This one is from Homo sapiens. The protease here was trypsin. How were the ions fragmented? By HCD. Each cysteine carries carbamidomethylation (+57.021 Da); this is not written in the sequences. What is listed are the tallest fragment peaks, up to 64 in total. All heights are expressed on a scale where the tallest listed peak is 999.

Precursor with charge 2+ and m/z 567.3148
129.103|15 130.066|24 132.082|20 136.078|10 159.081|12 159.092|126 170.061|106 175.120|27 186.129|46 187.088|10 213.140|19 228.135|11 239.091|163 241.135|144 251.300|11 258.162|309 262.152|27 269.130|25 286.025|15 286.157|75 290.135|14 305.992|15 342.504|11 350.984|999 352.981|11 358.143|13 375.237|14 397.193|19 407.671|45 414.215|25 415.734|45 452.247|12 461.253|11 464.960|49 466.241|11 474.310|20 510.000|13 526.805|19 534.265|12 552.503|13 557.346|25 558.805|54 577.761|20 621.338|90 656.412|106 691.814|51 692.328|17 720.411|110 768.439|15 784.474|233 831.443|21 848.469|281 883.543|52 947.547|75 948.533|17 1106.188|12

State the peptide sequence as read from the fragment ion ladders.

The precursor m/z of 567.3148 at charge 2+ translates to a neutral mass of 1132.615 Da.

y series, read from the C-terminus, beginning at water plus a proton (19.018):
y1 175.120: +156.102 = R
y2 262.152: +87.032 = S
y3 375.237: +113.085 = L/I
y4 474.310: +99.073 = V
y5 621.338: +147.028 = M(+15.99)
y6 720.411: +99.073 = V
y7 848.469: +128.058 = Q
y8 947.547: +99.078 = V
MH+ exceeds the last y ion by 186.08, corresponding to W

In the b series, reading runs from the N-terminus and begins at a proton (1.007):
b2 286.157: +285.150 = possibly E + R, or V + W (order not shown)
b3 414.215: +128.058 = Q

The peptide assignment is WVQVM[+15.9949]VLSR, for which the calculated mass is 1132.606 Da. Telling L from I takes more than these masses.

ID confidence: near certain
Fragment assignments: 159.092 Imm-W | 175.120 y1 | 258.162 a2 | 262.152 y2 | 286.157 b2 | 375.237 y3 | 397.193 b3-NH3 | 414.215 b3 | 415.734 y7-H2O++ | 474.310 y4 | 557.346 y5-CH4SO | 558.805 precursor-NH3++ | 621.338 y5 | 656.412 y6-CH4SO | 720.411 y6 | 784.474 y7-CH4SO | 831.443 y7-NH3 | 848.469 y7 | 883.543 y8-CH4SO | 947.547 y8